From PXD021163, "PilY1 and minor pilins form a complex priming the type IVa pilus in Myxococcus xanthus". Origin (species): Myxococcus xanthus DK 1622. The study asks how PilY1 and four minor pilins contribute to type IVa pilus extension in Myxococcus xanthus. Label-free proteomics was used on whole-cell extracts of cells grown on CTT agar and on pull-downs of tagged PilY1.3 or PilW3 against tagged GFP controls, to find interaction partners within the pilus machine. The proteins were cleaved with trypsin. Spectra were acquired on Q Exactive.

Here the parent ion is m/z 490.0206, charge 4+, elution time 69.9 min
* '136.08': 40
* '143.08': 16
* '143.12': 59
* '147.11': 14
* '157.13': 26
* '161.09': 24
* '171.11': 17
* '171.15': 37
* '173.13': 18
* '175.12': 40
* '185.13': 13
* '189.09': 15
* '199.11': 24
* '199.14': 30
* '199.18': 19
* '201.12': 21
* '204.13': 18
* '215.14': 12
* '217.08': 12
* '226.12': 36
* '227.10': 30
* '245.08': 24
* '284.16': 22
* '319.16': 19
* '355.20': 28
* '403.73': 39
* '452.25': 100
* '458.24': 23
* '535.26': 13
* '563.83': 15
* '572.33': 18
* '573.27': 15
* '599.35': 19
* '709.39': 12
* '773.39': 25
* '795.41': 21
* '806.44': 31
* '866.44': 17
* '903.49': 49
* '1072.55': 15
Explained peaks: y1 +R = 175.12; y4 +LHF = 572.33; y5 +H = 709.39; y5²⁺ = 355.20; y6 +P = 806.44; y6²⁺ = 403.73; y7 +P = 903.49; y7²⁺ = 452.25; b2 +VV = 199.14; a2 = 171.15
Likeliest peptide: VVLSLGQDEIPPHLHFR (fairly high)
Modified residues: none; Elemental formula: C90H141N25O24; Monoisotopic mass: 1956.0581 Da; Precursor error: -2.5 ppm; Matched intensity: 38%; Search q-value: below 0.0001; Organism: Myxococcus xanthus; Neutral mass: 1956.053 Da